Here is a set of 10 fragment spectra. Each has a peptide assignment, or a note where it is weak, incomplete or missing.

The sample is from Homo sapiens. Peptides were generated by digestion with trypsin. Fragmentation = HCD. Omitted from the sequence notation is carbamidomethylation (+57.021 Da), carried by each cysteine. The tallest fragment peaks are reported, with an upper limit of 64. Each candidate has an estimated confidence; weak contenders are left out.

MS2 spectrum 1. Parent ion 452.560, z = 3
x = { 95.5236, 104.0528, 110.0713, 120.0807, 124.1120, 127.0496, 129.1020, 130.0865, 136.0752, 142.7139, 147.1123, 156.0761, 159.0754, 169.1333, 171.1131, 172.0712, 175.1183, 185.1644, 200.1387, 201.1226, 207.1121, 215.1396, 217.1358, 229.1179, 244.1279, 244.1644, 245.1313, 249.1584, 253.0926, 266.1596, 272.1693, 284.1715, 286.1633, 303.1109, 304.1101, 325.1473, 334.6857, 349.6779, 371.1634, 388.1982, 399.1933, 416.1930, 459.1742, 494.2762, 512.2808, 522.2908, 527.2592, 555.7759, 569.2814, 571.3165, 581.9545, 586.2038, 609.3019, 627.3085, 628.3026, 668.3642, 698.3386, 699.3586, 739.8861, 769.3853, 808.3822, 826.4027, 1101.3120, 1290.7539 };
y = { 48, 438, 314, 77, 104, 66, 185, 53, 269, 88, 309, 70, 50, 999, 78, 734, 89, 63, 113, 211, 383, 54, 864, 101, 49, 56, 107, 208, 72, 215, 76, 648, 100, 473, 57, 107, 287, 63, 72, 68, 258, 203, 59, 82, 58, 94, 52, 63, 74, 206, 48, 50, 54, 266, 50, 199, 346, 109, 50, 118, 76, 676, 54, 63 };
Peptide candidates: {"IMGNLGAADIDHK selected as M+1": 0.85, "none of these": 0.15}
Assigned peaks:
m/z 147.1123: y1 +K
m/z 284.1715: y2 +H
m/z 399.1933: y3 +D
m/z 512.2808: y4 +I
m/z 627.3085: y5 +D
m/z 698.3386: y6 +A
m/z 349.6779: y6++
m/z 769.3853: y7 +A
m/z 826.4027: y8 +G
m/z 555.7759: y11++ +GNL
m/z 245.1313: b2 +IM
m/z 416.1930: b4 +GN
m/z 129.1020: y1-H2O
m/z 130.0865: y1-NH3
m/z 266.1596: y2-H2O
m/z 494.2762: y4-H2O
m/z 609.3019: y5-H2O
m/z 808.3822: y8-H2O
m/z 569.2814: b6-NH3
m/z 217.1358: a2
m/z 388.1982: a4
m/z 171.1131: internal LG
m/z 172.0712: internal GN
m/z 201.1226: internal DI-CO
m/z 229.1179: internal DI
m/z 253.0926: internal DH
m/z 303.1109: internal MGN
m/z 104.0528: immonium M
m/z 110.0713: immonium H

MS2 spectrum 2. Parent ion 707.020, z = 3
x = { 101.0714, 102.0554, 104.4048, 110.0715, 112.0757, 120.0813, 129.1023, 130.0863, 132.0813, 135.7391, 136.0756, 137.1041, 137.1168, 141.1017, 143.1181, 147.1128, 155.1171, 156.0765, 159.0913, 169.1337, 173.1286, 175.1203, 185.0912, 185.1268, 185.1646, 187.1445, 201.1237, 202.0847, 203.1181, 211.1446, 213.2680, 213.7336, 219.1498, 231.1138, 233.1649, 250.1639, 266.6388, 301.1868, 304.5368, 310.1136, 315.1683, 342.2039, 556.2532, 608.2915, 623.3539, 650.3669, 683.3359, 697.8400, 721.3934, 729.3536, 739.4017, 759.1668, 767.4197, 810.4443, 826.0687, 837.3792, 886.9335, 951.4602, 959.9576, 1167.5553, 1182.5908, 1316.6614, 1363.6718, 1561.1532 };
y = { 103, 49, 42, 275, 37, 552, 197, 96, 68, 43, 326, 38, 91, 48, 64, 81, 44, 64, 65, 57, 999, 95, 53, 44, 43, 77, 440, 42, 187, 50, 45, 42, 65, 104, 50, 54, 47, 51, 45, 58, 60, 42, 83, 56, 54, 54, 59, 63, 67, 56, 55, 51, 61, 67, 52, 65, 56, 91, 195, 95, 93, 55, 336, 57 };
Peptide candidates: {"TVFVGN(+0.98)HPVSETEAYIAQR": 0.90}
Assigned peaks:
m/z 175.1203: y1 +R
m/z 650.3669: y5
m/z 721.3934: y6 +A
m/z 1167.5553: y10
m/z 1363.6718: y12 +PV
m/z 959.9576: y17++
m/z 201.1237: b2 +TV
m/z 951.4602: y17-NH3++
m/z 173.1286: a2
m/z 185.1268: internal IA
m/z 310.1136: internal GN(+0.98)H
m/z 101.0714: immonium Q
m/z 102.0554: immonium E
m/z 110.0715: immonium H
m/z 120.0813: immonium F
m/z 136.0756: immonium Y

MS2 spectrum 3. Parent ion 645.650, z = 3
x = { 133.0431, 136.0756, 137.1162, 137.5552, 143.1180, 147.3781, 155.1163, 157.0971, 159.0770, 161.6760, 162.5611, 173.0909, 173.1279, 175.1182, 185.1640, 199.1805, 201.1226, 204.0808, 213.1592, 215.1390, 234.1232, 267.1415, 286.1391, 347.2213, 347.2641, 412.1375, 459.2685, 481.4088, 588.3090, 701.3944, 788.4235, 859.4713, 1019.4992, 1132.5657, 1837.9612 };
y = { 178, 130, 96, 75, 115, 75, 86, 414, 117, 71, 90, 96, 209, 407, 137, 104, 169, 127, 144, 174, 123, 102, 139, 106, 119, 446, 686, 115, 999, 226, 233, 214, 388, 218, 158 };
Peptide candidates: {"GVESQ(+0.98)GMLLCASIEGINR": 0.65, "GVESQGMLLCASIEGINR selected as M+1": 0.30}
The extra dalton could be deamidation or an isotope peak.
Assigned peaks for the first candidate:
m/z 175.1182: y1 +R
m/z 459.2685: y4 +GIN
m/z 588.3090: y5 +E
m/z 701.3944: y6 +I
m/z 788.4235: y7 +S
m/z 859.4713: y8 +A
m/z 1019.4992: y9 +C
m/z 1132.5657: y10 +L
m/z 157.0971: b2 +GV
m/z 286.1391: b3 +E
m/z 159.0770: internal AS
m/z 173.1279: internal SI-CO
m/z 201.1226: internal SI
m/z 133.0431: immonium C(cam)

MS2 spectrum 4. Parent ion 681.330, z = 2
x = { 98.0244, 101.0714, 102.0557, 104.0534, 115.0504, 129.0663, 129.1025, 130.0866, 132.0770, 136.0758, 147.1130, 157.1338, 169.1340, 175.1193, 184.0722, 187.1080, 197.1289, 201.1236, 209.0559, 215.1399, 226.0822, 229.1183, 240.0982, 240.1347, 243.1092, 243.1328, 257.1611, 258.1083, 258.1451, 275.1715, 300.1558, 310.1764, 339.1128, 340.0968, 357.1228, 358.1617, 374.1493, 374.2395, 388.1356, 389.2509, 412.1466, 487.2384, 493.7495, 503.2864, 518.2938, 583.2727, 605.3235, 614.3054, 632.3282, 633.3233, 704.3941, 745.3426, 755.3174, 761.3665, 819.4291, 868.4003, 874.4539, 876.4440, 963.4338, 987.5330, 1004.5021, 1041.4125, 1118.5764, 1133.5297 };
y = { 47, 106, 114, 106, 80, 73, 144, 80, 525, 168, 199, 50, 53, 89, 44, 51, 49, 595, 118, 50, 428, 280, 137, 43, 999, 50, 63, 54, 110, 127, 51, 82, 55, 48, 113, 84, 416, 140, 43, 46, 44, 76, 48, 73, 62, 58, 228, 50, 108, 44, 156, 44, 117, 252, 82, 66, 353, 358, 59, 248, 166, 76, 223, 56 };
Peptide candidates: {"NQMLIEEEVQK selected as M+1": 0.90}
Assigned peaks:
m/z 147.1130: y1 +K
m/z 275.1715: y2 +Q
m/z 374.2395: y3 +V
m/z 503.2864: y4 +E
m/z 632.3282: y5 +E
m/z 761.3665: y6 +E
m/z 874.4539: y7 +I
m/z 987.5330: y8 +L
m/z 1118.5764: y9 +M
m/z 243.1092: b2 +NQ
m/z 374.1493: b3 +M
m/z 487.2384: b4 +L
m/z 129.1025: y1-H2O
m/z 130.0866: y1-NH3
m/z 257.1611: y2-H2O
m/z 258.1451: y2-NH3
m/z 226.0822: b2-NH3
m/z 357.1228: b3-NH3
m/z 201.1236: internal EV-CO
m/z 215.1399: internal IE-CO
m/z 229.1183: internal EV
m/z 243.1328: internal IE
m/z 358.1617: internal EEV
m/z 388.1356: internal EEE
m/z 101.0714: immonium Q
m/z 102.0557: immonium E
m/z 104.0534: immonium M

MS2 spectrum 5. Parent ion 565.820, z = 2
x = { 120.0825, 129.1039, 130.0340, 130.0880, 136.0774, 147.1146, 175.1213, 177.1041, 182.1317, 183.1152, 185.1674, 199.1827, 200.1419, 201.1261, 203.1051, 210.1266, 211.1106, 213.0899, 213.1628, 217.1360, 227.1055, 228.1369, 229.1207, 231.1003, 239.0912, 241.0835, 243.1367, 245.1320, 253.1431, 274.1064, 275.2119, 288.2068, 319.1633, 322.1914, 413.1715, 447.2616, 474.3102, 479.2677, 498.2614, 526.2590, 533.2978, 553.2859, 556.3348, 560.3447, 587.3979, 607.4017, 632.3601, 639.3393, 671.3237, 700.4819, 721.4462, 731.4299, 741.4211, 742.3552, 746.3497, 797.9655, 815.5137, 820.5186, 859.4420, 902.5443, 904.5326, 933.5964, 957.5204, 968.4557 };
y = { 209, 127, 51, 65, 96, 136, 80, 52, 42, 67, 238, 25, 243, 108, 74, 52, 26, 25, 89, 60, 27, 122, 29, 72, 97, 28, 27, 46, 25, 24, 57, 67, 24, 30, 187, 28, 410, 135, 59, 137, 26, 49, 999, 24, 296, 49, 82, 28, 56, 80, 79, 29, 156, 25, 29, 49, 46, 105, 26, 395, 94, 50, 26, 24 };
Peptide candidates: {"QVSDLISVLR selected as M+1": 0.45, "Q(+0.98)VSDLISVLR": 0.45}
The extra dalton could be deamidation or an isotope peak.
Assigned peaks for the first candidate:
m/z 175.1213: y1 +R
m/z 288.2068: y2 +L
m/z 474.3102: y4 +SV
m/z 587.3979: y5 +I
m/z 700.4819: y6 +L
m/z 815.5137: y7 +D
m/z 902.5443: y8 +S
m/z 228.1369: b2 +QV
m/z 210.1266: b2-H2O
m/z 211.1106: b2-NH3
m/z 413.1715: b4-NH3
m/z 526.2590: b5-NH3
m/z 639.3393: b6-NH3
m/z 200.1419: a2
m/z 556.3348: precursor-H2O++
m/z 183.1152: internal IS-H2O
m/z 185.1674: internal VL-CO
m/z 201.1261: internal IS
m/z 213.1628: internal VL
m/z 229.1207: internal DL

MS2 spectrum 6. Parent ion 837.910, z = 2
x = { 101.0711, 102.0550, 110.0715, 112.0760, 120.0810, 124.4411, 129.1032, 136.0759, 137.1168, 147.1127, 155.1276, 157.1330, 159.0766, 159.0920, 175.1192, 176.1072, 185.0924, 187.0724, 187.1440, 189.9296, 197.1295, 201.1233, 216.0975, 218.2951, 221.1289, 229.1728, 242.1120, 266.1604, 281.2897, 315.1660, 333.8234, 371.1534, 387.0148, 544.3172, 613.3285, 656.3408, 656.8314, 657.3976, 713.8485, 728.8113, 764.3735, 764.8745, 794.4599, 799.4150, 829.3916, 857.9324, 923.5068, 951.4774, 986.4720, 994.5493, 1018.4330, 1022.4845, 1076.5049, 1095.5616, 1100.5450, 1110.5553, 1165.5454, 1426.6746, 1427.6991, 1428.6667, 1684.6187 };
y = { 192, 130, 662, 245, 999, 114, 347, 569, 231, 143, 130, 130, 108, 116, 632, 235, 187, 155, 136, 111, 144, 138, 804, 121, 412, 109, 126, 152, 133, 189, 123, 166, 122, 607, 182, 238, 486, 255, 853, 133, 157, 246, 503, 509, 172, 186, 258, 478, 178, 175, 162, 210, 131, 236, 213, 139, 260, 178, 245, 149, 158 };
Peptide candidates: {"FTN(+0.98)SETAEHIAQGLR": 0.99}
Assigned peaks:
m/z 175.1192: y1 +R
m/z 544.3172: y5
m/z 657.3976: y6 +I
m/z 794.4599: y7 +H
m/z 923.5068: y8 +E
m/z 994.5493: y9 +A
m/z 656.3408: y12++ +SET
m/z 1426.6746: y13 +N(+0.98)
m/z 713.8485: y13++
m/z 764.3735: y14++ +T
m/z 221.1289: a2
m/z 829.3916: precursor-NH3++
m/z 101.0711: immonium Q
m/z 102.0550: immonium E
m/z 110.0715: immonium H
m/z 120.0810: immonium F
m/z 764.8745: y14++ isotope

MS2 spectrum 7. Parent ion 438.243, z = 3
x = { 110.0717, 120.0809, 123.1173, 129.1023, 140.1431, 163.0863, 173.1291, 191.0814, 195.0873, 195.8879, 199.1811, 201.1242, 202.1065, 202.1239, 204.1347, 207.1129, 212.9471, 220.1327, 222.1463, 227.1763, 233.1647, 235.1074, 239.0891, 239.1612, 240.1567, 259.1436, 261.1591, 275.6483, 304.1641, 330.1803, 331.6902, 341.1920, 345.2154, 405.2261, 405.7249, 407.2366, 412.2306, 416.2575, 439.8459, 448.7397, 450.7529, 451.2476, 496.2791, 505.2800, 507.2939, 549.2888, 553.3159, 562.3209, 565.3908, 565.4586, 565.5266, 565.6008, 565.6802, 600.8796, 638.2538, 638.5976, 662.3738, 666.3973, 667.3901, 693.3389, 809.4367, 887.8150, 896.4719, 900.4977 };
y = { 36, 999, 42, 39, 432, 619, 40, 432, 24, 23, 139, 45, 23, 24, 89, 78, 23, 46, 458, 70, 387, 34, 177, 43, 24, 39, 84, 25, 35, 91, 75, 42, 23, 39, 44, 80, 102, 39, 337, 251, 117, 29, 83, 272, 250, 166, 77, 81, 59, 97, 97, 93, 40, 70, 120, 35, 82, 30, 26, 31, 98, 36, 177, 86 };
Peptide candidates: {"(+43.01)-FILSFLHAHGK": 0.99}
Assigned peaks:
m/z 204.1347: y2 +GK
m/z 341.1920: y3 +H
m/z 412.2306: y4 +A
m/z 549.2888: y5 +H
m/z 662.3738: y6 +L
m/z 331.6902: y6++
m/z 809.4367: y7 +F
m/z 405.2261: y7++
m/z 896.4719: y8 +S
m/z 448.7397: y8++
m/z 505.2800: y9++ +L
m/z 191.0814: b1 +(+43.01)-F
m/z 304.1641: b2 +I
m/z 451.2476: b7++
m/z 129.1023: y1-H2O
m/z 496.2791: y9-H2O++
m/z 553.3159: y10-NH3++
m/z 163.0863: a1
m/z 173.1291: internal LS-CO
m/z 195.0873: internal HG
m/z 199.1811: internal IL-CO
m/z 201.1242: internal LS
m/z 207.1129: internal SF-CO
m/z 227.1763: internal IL
m/z 233.1647: internal FL-CO
m/z 235.1074: internal SF
m/z 261.1591: internal FL
m/z 110.0717: immonium H
m/z 120.0809: immonium F

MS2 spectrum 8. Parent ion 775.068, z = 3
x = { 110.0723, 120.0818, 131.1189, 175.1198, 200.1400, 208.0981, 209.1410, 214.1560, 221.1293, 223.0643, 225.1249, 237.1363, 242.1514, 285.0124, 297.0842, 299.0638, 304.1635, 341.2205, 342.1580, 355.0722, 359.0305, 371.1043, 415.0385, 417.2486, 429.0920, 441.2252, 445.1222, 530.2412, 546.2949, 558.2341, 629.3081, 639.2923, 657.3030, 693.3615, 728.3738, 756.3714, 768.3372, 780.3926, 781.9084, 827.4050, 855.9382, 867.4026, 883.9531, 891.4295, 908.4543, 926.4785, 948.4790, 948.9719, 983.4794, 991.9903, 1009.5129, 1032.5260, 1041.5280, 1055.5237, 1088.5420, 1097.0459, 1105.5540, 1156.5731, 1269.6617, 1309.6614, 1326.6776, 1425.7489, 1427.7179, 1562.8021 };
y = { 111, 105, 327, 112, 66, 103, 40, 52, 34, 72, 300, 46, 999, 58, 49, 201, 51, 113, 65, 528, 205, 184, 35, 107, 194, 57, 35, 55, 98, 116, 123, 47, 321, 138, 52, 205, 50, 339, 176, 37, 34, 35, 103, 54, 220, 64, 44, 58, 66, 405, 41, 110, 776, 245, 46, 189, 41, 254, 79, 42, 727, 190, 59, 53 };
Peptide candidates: {"IQVSEGFHVGLTFQSFEIER": 0.99}
Assigned peaks:
m/z 175.1198: y1 +R
m/z 304.1635: y2 +E
m/z 417.2486: y3 +I
m/z 546.2949: y4 +E
m/z 693.3615: y5 +F
m/z 780.3926: y6 +S
m/z 908.4543: y7 +Q
m/z 1055.5237: y8 +F
m/z 1156.5731: y9 +T
m/z 1269.6617: y10 +L
m/z 1326.6776: y11 +G
m/z 1425.7489: y12 +V
m/z 1562.8021: y13 +H
m/z 781.9084: y13++
m/z 883.9531: y15++ +GF
m/z 948.4790: y16++ +E
m/z 991.9903: y17++ +S
m/z 1041.5280: y18++ +V
m/z 1105.5540: y19++ +Q
m/z 242.1514: b2 +IQ
m/z 341.2205: b3 +V
m/z 891.4295: y7-NH3
m/z 1309.6614: y11-NH3
m/z 983.4794: y17-NH3++
m/z 1032.5260: y18-H2O++
m/z 1097.0459: y19-NH3++
m/z 225.1249: b2-NH3
m/z 214.1560: a2
m/z 209.1410: internal HV-CO
m/z 237.1363: internal HV
m/z 342.1580: internal GFH
m/z 441.2252: internal GFHV
m/z 110.0723: immonium H
m/z 120.0818: immonium F

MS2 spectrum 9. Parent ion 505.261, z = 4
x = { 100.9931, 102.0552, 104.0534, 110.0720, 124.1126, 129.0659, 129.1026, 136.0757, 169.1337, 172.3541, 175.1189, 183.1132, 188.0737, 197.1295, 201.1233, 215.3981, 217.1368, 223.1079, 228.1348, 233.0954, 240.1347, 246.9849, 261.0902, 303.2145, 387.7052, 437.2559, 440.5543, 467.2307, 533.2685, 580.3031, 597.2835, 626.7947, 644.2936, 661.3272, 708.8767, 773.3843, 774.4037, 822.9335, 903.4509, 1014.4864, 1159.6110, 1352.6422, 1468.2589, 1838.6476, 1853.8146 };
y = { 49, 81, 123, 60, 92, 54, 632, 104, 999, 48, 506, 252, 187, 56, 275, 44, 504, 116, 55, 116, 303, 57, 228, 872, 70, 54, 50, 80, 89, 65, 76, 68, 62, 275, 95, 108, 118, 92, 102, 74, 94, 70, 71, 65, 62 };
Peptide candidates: {"LMEVEKEKQELQDDKR": 0.99}
Assigned peaks:
m/z 175.1189: y1 +R
m/z 303.2145: y2 +K
m/z 533.2685: y4 +DD
m/z 661.3272: y5 +Q
m/z 774.4037: y6 +L
m/z 387.7052: y6++
m/z 903.4509: y7 +E
m/z 1159.6110: y9 +KQ
m/z 580.3031: y9++
m/z 708.8767: y11++ +KE
m/z 773.3843: y12++ +E
m/z 822.9335: y13++ +V
m/z 644.2936: y5-NH3
m/z 1014.4864: y8-NH3
m/z 217.1368: a2
m/z 233.0954: internal ME-CO
m/z 261.0902: internal ME
m/z 102.0552: immonium E
m/z 104.0534: immonium M

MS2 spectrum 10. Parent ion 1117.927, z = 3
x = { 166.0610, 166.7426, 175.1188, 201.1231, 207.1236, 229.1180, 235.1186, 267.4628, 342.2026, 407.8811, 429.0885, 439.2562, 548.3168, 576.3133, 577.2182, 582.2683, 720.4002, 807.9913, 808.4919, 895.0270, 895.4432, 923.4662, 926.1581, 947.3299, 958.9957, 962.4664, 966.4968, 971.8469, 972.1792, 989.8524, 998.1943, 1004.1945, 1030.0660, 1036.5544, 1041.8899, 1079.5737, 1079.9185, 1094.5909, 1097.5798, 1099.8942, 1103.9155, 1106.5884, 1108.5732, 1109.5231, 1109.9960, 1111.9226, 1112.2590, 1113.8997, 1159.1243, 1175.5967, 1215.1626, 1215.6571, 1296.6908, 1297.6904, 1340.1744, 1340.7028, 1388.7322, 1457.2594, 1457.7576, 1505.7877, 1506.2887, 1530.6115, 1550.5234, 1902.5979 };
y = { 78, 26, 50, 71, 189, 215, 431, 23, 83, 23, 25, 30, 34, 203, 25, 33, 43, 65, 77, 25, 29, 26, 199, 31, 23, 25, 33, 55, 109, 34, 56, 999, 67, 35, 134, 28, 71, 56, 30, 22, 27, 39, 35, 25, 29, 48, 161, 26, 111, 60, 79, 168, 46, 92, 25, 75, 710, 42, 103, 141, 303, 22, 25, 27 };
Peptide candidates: {"DIIPHPSYLQEGSQGDIALLQLSRPITFSR": 0.90}
Assigned peaks:
m/z 175.1188: y1 +R
m/z 720.4002: y6
m/z 807.9913: y14++
m/z 1030.0660: y19++
m/z 1094.5909: y20++ +E
m/z 1215.1626: y22++ +LQ
m/z 1296.6908: y23++ +Y
m/z 1388.7322: y25++ +PS
m/z 1457.2594: y26++ +H
m/z 1505.7877: y27++ +P
m/z 1004.1945: y27+++
m/z 1041.8899: y28+++ +I
m/z 229.1180: b2 +DI
m/z 342.2026: b3 +I
m/z 439.2562: b4 +P
m/z 576.3133: b5 +H
m/z 923.4662: b8 +PSY
m/z 1036.5544: b9 +L
m/z 201.1231: a2
m/z 548.3168: a5
m/z 1111.9226: precursor-H2O+++
m/z 1112.2590: precursor-NH3+++
m/z 582.2683: internal PHPSY
m/z 808.4919: y14++ isotope
m/z 1215.6571: y22++ isotope
m/z 1457.7576: y26++ isotope
m/z 1506.2887: y27++ isotope